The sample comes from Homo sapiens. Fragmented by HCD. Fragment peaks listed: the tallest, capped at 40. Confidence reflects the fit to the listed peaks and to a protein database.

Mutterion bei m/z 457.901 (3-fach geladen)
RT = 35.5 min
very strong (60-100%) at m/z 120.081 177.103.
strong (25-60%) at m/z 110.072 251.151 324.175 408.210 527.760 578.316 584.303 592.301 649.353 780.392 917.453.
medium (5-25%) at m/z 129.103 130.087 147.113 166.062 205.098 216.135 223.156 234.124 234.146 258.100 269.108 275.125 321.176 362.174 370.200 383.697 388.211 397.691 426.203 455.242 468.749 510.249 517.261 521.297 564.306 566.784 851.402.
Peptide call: GFLHHMAGLSSSK
ID confidence: 0.99
Next best: -
PTMs: none | Formula: C60H94N18O17S | Calculated mass: 1370.6765 Da | Organism: Homo sapiens
Assignments: imm(H) at 110.072; imm(F) at 120.081; y1-H2O at 129.103; y1-NH3 at 130.087; y1 at 147.113; a2 at 177.103; b2 at 205.098; y2-H2O at 216.135; int. LH-CO at 223.156; y2 at 234.146; int. LH at 251.151; int. HM at 269.108; int. HH at 275.125; y3 at 321.176; b6++ at 362.174; int. LHH at 388.211; b7++ at 397.691; y4 at 408.210; b8++ at 426.203; b4 at 455.242; b10-H2O++ at 517.261; y5 at 521.297; y10++ at 527.760; a5 at 564.306; y6 at 578.316; y11++ at 584.303; b5 at 592.301; y7 at 649.353; y8 at 780.392; b8 at 851.402; y9 at 917.453